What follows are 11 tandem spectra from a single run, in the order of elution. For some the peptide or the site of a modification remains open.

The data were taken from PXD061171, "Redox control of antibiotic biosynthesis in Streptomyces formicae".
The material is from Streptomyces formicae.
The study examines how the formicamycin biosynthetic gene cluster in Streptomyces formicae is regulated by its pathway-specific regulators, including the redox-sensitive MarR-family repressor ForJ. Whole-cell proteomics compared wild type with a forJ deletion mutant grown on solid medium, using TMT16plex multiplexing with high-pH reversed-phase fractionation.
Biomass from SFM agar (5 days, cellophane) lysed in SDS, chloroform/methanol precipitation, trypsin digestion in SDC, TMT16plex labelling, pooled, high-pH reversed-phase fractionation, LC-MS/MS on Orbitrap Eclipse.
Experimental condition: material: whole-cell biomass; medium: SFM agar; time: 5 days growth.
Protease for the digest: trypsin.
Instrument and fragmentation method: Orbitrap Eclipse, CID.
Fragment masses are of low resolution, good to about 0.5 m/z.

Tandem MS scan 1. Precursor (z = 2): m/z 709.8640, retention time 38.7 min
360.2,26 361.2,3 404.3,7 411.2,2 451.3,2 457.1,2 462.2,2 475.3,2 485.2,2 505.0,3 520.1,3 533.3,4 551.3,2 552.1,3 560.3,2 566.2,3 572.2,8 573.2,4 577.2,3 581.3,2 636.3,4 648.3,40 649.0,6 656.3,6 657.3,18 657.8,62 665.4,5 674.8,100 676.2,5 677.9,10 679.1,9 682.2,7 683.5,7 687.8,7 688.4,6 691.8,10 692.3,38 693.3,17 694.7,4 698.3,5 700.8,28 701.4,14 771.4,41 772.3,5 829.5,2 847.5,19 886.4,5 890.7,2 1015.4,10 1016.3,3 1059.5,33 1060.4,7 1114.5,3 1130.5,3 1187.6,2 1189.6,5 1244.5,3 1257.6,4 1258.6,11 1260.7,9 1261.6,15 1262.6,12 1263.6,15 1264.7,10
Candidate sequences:
1. (tmtpro)-VEDAQPDAGGR (confident)
Calculated mass: 1417.7122 Da
Organism: Streptomyces formicae
Observed mass: 1417.713 Da
Order not shown by the fragments: A4-Q5
Peaks accounted for: 360.2 (y4), 475.3 (y5), 572.2 (y6), 771.4 (y8), 886.4 (y9), 1015.4 (y10), 404.3 (b1), 533.3 (b2), 648.3 (b3), 847.5 (b5), 1059.5 (b7), 1130.5 (b8), 1187.6 (b9), 1244.5 (b10), 682.2 (y7-H2O), 829.5 (b5-H2O), 700.8 (p-H2O++), 361.2 (y4 iso1), 573.2 (y6 iso1), 772.3 (y8 iso1), 1016.3 (y10 iso1), 1060.4 (b7 iso1)

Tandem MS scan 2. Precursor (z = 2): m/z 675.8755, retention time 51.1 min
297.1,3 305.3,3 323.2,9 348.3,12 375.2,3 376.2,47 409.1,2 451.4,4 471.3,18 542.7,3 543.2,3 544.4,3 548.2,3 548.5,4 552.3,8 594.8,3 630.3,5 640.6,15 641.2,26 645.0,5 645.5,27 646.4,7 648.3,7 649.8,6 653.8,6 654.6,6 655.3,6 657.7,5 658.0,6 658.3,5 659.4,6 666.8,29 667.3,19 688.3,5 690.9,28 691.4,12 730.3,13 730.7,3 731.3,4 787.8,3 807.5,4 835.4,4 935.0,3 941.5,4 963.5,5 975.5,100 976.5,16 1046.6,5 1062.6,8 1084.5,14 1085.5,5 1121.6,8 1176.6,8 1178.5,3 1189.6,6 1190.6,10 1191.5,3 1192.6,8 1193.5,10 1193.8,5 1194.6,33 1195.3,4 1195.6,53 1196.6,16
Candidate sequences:
1. (tmtpro)-APAGSFQVNR (confident)
Calculated mass: 1349.7376 Da
Organism: Streptomyces formicae
Observed mass: 1349.736 Da
Order not shown by the fragments: P2-S5
Peaks accounted for: 975.5 (y9), 376.2 (b1), 688.3 (b5), 835.4 (b6), 963.5 (b7), 1062.6 (b8), 1176.6 (b9), 348.3 (a1), 666.8 (p-H2O++), 976.5 (y9 iso1)

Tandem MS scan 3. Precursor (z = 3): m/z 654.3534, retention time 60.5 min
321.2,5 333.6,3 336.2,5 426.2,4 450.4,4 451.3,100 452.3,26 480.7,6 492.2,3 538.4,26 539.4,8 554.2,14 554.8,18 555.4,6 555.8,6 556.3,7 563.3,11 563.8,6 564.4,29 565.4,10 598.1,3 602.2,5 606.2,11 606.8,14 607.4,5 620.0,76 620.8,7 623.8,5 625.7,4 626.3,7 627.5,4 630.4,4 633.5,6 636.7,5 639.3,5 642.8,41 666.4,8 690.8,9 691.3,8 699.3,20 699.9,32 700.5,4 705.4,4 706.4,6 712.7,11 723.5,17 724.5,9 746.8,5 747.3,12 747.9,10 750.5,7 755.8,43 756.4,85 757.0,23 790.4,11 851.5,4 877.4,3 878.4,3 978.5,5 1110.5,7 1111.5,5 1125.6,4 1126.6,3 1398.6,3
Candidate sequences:
1. (tmtpro)-DRFEELAESEK(tmtpro) (leaning)
Observed mass: 1960.038 Da
Peaks accounted for: 451.3 (y1), 620.0 (y8++), 723.5 (b3), 691.3 (b9++), 756.4 (b10++), 563.3 (y2-NH3), 705.4 (b3-H2O), 706.4 (b3-NH3), 747.3 (b10-NH3++ or b10-H2O++), 452.3 (y1 iso1), 724.5 (b3 iso1)

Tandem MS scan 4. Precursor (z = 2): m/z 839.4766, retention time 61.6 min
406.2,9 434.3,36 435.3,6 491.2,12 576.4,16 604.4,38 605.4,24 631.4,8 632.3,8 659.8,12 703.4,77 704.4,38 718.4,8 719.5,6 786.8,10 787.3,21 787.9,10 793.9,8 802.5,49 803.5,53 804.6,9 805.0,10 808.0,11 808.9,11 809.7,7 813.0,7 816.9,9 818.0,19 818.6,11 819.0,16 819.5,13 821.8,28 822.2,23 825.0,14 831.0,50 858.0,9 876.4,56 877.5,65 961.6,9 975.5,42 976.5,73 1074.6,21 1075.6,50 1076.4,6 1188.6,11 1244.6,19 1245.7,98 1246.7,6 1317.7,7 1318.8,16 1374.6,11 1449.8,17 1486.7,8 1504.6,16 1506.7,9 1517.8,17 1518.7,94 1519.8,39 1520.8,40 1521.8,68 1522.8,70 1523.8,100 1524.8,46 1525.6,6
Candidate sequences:
1. (tmtpro)-EGLVVGTSGNVSVR (confident)
Calculated mass: 1676.9382 Da
Organism: Streptomyces formicae
Observed mass: 1676.939 Da
Order not shown by the fragments: G9-V11, S12-R14
Peaks accounted for: 631.4 (y6), 718.4 (y7), 819.5 (y8), 876.4 (y9), 975.5 (y10), 1074.6 (y11), 1244.6 (y13), 434.3 (b1), 491.2 (b2), 604.4 (b3), 703.4 (b4), 802.5 (b5), 1317.7 (b11), 1486.7 (b13-NH3), 406.2 (a1), 576.4 (a3), 435.3 (b1 iso1), 704.4 (b4 iso1)

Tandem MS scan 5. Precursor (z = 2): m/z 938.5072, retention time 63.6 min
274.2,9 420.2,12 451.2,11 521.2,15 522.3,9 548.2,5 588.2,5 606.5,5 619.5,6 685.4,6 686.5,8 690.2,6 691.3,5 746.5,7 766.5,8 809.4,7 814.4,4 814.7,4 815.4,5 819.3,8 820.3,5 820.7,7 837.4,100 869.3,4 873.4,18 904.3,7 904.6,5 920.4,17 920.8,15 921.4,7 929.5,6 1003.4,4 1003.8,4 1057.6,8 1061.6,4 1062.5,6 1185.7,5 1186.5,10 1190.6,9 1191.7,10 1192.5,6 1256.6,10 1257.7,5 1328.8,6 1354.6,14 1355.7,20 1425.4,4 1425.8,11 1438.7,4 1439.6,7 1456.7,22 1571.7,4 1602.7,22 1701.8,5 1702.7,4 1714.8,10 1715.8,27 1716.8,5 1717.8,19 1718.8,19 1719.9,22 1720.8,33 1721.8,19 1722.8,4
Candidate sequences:
1. (tmtpro)-DQAAELEEYAK(tmtpro) via the M+1 peak (fairly confident)
Calculated mass: 1873.9919 Da
Observed mass: 1875.000 Da (M+1 peak)
Order not shown by the fragments: L6-E7
Peaks accounted for: 451.2 (y1), 522.3 (y2), 685.4 (y3), 814.4 (y4), 1185.7 (y7), 1256.6 (y8), 420.2 (b1), 548.2 (b2), 690.2 (b4), 819.3 (b5), 1190.6 (b8), 1438.7 (y10-NH3), 820.3 (b5 iso1), 1257.7 (y8 iso1)

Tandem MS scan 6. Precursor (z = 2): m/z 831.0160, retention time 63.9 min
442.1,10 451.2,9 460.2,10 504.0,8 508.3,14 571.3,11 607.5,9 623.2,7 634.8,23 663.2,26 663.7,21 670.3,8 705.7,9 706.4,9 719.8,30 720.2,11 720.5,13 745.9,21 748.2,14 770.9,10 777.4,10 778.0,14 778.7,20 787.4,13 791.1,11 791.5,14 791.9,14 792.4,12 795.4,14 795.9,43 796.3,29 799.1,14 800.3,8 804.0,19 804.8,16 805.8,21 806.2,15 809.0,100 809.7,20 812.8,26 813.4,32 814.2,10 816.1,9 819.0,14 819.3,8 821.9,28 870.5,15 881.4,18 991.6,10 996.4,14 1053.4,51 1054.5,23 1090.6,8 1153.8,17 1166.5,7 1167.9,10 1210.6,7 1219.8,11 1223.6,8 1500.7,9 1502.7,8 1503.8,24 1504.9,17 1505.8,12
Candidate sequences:
1. (tmtpro)-HEVTVALVGK(tmtpro) (fairly confident)
Calculated mass: 1660.0169 Da
Organism: Streptomyces formicae
Observed mass: 1660.017 Da
Order not shown by the fragments: T4-V5
Peaks accounted for: 451.2 (y1), 508.3 (y2), 607.5 (y3), 720.5 (y4), 791.5 (y5), 991.6 (y7), 1090.6 (y8), 1219.8 (y9), 442.1 (b1), 571.3 (b2), 670.3 (b3), 870.5 (b5), 1153.8 (b8), 1210.6 (b9), 821.9 (p-H2O++)

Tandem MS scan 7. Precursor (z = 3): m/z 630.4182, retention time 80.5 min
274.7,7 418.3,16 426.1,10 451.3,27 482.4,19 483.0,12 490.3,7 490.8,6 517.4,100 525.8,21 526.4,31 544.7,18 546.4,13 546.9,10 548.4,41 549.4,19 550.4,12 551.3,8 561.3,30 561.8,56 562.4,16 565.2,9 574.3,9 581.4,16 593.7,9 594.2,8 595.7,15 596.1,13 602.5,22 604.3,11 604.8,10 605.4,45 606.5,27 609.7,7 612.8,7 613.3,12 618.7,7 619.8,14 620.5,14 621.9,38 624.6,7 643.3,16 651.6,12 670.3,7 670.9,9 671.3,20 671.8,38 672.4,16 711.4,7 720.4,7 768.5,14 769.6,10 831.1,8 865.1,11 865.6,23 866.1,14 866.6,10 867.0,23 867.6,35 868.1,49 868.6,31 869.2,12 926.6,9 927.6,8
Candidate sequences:
1. (tmtpro)-K(tmtpro)LIGAFTVK(tmtpro) (fairly confident)
Calculated mass: 1888.2331 Da
Organism: Streptomyces formicae
Observed mass: 1888.233 Da
Order not shown by the fragments: K1-L2, G4-A5
Peaks accounted for: 451.3 (y1), 651.6 (y3), 926.6 (y6), 426.1 (b2++), 482.4 (b3++), 546.4 (b5++), 670.3 (b7++), 720.4 (b8++), 624.6 (p-H2O+++)

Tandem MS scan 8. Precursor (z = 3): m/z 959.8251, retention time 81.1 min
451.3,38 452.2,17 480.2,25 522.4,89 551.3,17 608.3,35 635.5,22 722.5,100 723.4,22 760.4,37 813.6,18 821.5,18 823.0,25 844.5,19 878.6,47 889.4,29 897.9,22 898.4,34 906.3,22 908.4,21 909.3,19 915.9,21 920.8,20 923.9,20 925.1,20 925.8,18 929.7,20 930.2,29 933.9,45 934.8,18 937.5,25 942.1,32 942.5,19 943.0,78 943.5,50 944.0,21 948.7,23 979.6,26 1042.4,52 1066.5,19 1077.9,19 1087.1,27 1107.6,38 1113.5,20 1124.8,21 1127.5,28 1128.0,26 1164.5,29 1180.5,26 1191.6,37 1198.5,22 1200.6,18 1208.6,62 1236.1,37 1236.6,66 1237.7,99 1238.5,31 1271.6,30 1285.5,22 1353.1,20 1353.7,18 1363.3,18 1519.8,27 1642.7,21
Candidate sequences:
1. (tmtpro)-FPETTVAGEPITTYASNSVGAAAYR (fairly confident)
Calculated mass: 2876.4517 Da
Observed mass: 2876.453 Da
Order not shown by the fragments: F1-V6, A7-G8, P10-Y14, S18-V19, A22-R25
Peaks accounted for: 480.2 (y4), 551.3 (y5), 608.3 (y6), 908.4 (y9), 1066.5 (y11), 821.5 (y16++), 979.6 (b6), 1107.6 (b8), 1236.6 (b9), 942.1 (b15++), 1042.4 (b17++), 1164.5 (b20++)

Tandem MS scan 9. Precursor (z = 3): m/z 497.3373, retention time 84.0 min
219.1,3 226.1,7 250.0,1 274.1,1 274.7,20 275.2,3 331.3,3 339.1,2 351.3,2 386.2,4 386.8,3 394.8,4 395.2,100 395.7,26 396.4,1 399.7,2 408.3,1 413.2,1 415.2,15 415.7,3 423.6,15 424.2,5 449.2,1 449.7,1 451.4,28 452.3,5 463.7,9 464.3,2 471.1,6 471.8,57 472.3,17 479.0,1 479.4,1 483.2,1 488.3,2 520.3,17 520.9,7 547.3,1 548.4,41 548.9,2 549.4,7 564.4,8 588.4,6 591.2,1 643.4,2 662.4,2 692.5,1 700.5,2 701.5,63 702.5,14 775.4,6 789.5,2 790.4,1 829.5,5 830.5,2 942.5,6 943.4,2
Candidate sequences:
1. (tmtpro)-VQAILPLK(tmtpro) (fairly confident)
Calculated mass: 1488.9889 Da
Organism: Streptomyces formicae
Observed mass: 1488.990 Da
Order not shown by the fragments: V1-L5
Peaks accounted for: 451.4 (y1), 564.4 (y2), 331.3 (y3++), 829.5 (b5), 415.2 (b5++), 463.7 (b6++), 520.3 (b7++), 452.3 (y1 iso1), 830.5 (b5 iso1)

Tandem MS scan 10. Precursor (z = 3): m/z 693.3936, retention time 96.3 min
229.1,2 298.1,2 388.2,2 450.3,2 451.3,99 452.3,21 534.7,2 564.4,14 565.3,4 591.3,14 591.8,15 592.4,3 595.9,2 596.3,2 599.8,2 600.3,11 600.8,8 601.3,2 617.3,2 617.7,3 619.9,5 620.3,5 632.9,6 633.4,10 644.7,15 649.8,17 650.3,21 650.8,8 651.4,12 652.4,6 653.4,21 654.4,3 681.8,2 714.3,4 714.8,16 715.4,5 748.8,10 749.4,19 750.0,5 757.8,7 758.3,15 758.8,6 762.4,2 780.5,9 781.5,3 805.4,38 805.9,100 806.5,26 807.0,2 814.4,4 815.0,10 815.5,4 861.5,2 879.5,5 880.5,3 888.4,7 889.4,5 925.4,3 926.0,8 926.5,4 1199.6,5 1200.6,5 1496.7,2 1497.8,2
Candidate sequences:
1. (tmtpro)-SFSDFPTIVESIK(tmtpro) (confident)
Calculated mass: 2077.1593 Da
Organism: Streptomyces formicae
Observed mass: 2077.159 Da
Order not shown by the fragments: S1-F5, P6-I8
Peaks accounted for: 451.3 (y1), 564.4 (y2), 651.4 (y3), 780.5 (y4), 879.5 (y5), 888.4 (b5), 1199.6 (b8), 600.3 (b8++), 650.3 (b9++), 714.8 (b10++), 758.3 (b11++), 814.4 (b12++), 633.4 (y3-H2O), 591.3 (b8-H2O++), 748.8 (b11-H2O++), 805.4 (b12-H2O++), 452.3 (y1 iso1), 565.3 (y2 iso1), 652.4 (y3 iso1), 781.5 (y4 iso1), 880.5 (y5 iso1), 889.4 (b5 iso1)

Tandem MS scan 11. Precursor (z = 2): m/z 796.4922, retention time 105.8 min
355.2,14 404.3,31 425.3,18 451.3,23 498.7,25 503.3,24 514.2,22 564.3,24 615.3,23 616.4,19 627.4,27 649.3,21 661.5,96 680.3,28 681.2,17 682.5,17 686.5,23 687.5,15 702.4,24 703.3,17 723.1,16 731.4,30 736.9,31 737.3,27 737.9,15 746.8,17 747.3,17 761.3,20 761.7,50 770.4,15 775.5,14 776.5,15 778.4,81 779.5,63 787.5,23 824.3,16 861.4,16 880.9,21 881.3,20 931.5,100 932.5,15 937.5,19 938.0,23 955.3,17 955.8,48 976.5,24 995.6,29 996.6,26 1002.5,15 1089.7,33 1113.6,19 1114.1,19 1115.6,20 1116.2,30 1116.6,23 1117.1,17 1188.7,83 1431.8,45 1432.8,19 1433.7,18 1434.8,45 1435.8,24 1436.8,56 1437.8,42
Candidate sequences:
1. (tmtpro)-VVLAEDLFLLR (confident)
Calculated mass: 1590.9670 Da
Organism: Streptomyces formicae
Observed mass: 1590.970 Da
Order not shown by the fragments: L7-R11
Peaks accounted for: 661.5 (y5), 776.5 (y6), 976.5 (y8), 1089.7 (y9), 1188.7 (y10), 404.3 (b1), 503.3 (b2), 616.4 (b3), 687.5 (b4), 931.5 (b6), 787.5 (p-H2O++), 932.5 (b6 iso1)